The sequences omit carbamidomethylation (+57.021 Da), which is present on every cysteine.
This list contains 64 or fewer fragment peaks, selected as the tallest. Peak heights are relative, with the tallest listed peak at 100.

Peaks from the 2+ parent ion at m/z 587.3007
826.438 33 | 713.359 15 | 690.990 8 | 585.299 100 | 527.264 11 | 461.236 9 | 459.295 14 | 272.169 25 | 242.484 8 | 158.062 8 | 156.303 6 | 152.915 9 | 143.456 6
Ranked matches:
1. LSM[+15.9949]LQPSEPR, 0.90
Modified residues: oxidation on M3 | Theoretical neutral mass: 1172.5860 Da | Bond coverage: 4 of 9 | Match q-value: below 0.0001
Ions assigned:
826.438 33 [y7] | 713.359 15 [y6] | 690.990 8 [unknown] | 585.299 100 [y5] | 527.264 11 [unknown] | 461.236 9 [b4] | 459.295 14 [unknown] | 272.169 25 [y2] | 242.484 8 [unknown] | 158.062 8 [unknown] | 156.303 6 [unknown] | 152.915 9 [unknown] | 143.456 6 [unknown]

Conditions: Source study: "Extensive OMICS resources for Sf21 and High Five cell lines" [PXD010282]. Species in the dataset: Spodoptera frugiperda and Trichoplusia ni. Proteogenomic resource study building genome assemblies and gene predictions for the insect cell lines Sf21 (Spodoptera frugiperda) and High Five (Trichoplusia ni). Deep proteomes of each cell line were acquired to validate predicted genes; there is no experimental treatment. Experimental condition: strain: High Five; material: cells; extract: tryptic peptides, high pH reversed-phase prefractionated; method: MaxQuant Andromeda peak list, HCD FTMS. Proteins were cut into peptides with trypsin. Fragment peaks have been charge-reduced to 1+ wherever their charge could be determined.